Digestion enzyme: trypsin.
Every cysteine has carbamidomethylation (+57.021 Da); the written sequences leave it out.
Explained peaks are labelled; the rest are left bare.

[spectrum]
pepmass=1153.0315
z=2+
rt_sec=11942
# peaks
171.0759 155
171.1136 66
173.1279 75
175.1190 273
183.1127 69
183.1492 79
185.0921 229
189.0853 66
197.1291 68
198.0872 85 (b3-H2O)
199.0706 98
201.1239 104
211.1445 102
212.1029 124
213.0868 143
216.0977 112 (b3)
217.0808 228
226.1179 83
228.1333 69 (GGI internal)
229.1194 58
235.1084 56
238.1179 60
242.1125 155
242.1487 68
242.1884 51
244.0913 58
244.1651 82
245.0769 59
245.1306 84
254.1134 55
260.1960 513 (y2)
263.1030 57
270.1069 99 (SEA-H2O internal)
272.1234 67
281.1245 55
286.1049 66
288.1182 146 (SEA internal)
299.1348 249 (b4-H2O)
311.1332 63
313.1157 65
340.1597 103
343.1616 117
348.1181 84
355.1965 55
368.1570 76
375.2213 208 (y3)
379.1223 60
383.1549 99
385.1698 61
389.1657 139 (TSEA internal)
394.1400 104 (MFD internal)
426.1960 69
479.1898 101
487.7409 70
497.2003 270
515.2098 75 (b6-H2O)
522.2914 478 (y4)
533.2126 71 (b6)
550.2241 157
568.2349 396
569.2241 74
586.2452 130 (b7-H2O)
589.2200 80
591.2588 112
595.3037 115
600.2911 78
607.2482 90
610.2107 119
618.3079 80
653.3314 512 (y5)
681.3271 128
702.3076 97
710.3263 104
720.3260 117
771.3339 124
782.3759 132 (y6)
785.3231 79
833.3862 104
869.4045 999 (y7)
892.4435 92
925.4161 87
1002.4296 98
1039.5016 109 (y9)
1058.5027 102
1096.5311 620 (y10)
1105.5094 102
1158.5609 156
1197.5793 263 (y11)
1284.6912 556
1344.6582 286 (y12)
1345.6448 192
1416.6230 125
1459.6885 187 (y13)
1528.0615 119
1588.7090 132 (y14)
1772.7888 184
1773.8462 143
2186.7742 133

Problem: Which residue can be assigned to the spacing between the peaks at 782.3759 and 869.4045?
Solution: The difference is 87.0286, which corresponds to serine (S), residue mass 87.0320.

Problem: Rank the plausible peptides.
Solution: {"GGTTSEALEDFTGGISEMFDLK": "99%"}

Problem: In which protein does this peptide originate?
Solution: Family C2 unassigned peptidase (C02 family) (A0A3Q0KJ03), residues 268 to 289; the same sequence is also encoded elsewhere (other genes: 1).

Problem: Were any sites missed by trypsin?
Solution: The peptide contains none.

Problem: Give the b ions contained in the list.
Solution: b3 and b6.